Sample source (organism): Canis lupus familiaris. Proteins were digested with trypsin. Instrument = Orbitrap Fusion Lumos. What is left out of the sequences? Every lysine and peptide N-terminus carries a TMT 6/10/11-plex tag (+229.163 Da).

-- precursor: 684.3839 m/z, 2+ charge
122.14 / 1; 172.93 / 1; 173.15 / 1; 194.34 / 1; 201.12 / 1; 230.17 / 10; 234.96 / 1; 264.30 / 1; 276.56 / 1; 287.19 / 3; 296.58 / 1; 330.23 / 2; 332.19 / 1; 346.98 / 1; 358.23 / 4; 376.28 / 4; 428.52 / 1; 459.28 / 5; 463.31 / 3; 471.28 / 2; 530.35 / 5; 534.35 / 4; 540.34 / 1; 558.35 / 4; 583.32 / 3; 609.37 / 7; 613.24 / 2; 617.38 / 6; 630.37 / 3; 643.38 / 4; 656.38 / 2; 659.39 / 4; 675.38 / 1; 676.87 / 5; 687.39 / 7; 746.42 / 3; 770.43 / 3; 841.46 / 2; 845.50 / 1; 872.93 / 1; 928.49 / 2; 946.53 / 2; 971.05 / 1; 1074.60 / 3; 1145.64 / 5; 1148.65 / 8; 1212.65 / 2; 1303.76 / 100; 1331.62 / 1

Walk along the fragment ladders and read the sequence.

The uncharged mass of the precursor at m/z 684.3839 (2+) is 1366.753 Da.

Series: y; read from: C-terminus; start: water plus a proton (19.018):
y1 376.28: +357.26 = K(+229.16)
y2 463.31: +87.03 = S
y3 534.35: +71.04 = A
The whole peptide (MH+) lies 833.41 above the last y ion, matching an unresolved gap

b series, N-terminal end first, starting from the mass of a proton (1.007):
b1 287.19: +286.18 = G with the terminal +229.16
b2 358.23: +71.04 = A
b3 459.28: +101.05 = T
b4 558.35: +99.07 = V
b5 687.39: +129.04 = E

b 687.39 plus y 534.35 differs from the neutral mass plus two protons by 147.03 = M(+15.99)

The matching peptide is GATVEM[Oxidation]ASK; 1366.753 Da is its calculated mass.

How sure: 99%
Interpreted peaks:
376.28,y1+
463.31,y2+
534.35,y3+
287.19,b1+
358.23,b2+
459.28,b3+
558.35,b4+
687.39,b5+
617.38,y4-CH4SO+
332.19,y4-H2O++
746.42,y5-CH4SO+
540.34,b4-H2O+
770.43,b6-CH4SO+
841.46,b7-CH4SO+
928.49,b8-CH4SO+
330.23,a2+
530.35,a4+
659.39,a5+
675.38,precursor-H2O++
230.17,intact tag